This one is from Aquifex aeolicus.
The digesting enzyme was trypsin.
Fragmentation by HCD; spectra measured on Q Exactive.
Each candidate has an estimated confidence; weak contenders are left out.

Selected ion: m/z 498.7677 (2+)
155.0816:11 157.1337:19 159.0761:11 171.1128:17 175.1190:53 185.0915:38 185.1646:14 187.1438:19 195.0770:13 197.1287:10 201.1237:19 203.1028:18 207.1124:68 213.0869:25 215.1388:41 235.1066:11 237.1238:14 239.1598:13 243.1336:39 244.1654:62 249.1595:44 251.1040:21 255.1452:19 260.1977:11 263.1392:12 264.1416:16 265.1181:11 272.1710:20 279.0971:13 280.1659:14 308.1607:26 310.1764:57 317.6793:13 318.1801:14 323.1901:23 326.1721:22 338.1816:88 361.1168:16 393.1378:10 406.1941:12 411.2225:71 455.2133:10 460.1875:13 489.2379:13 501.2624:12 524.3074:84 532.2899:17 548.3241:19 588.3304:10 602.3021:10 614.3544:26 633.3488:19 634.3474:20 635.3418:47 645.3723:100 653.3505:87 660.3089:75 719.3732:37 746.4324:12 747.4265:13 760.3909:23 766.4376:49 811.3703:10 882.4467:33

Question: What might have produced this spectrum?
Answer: ETLEITYK, 99%

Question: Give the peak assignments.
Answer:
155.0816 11 unassigned
157.1337 19 unassigned
159.0761 11 unassigned
171.1128 17 unassigned
175.1190 53 unassigned
185.0915 38 unassigned
185.1646 14 unassigned
187.1438 19 unassigned
195.0770 13 unassigned
197.1287 10 unassigned
201.1237 19 unassigned
203.1028 18 a2
207.1124 68 unassigned
213.0869 25 b2-H2O
215.1388 41 unassigned
235.1066 11 unassigned
237.1238 14 unassigned
239.1598 13 unassigned
243.1336 39 unassigned
244.1654 62 unassigned
249.1595 44 unassigned
251.1040 21 unassigned
255.1452 19 unassigned
260.1977 11 unassigned
263.1392 12 unassigned
264.1416 16 unassigned
265.1181 11 unassigned
272.1710 20 unassigned
279.0971 13 unassigned
280.1659 14 unassigned
308.1607 26 unassigned
310.1764 57 y2
317.6793 13 unassigned
318.1801 14 unassigned
323.1901 23 unassigned
326.1721 22 b3-H2O
338.1816 88 unassigned
361.1168 16 unassigned
393.1378 10 unassigned
406.1941 12 unassigned
411.2225 71 y3
455.2133 10 b4-H2O
460.1875 13 unassigned
489.2379 13 unassigned
501.2624 12 unassigned
524.3074 84 y4
532.2899 17 unassigned
548.3241 19 unassigned
588.3304 10 unassigned
602.3021 10 unassigned
614.3544 26 unassigned
633.3488 19 unassigned
634.3474 20 unassigned
635.3418 47 y5-H2O
645.3723 100 unassigned
653.3505 87 y5
660.3089 75 unassigned
719.3732 37 unassigned
746.4324 12 unassigned
747.4265 13 unassigned
760.3909 23 unassigned
766.4376 49 y6
811.3703 10 unassigned
882.4467 33 unassigned

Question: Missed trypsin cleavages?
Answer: None.

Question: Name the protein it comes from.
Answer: UvrABC system protein A (uvrA, O66911), residues 753 to 760.

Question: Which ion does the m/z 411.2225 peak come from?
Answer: mz=411.2225; ion=y3; description=the last 3 residues (TYK), charge 1+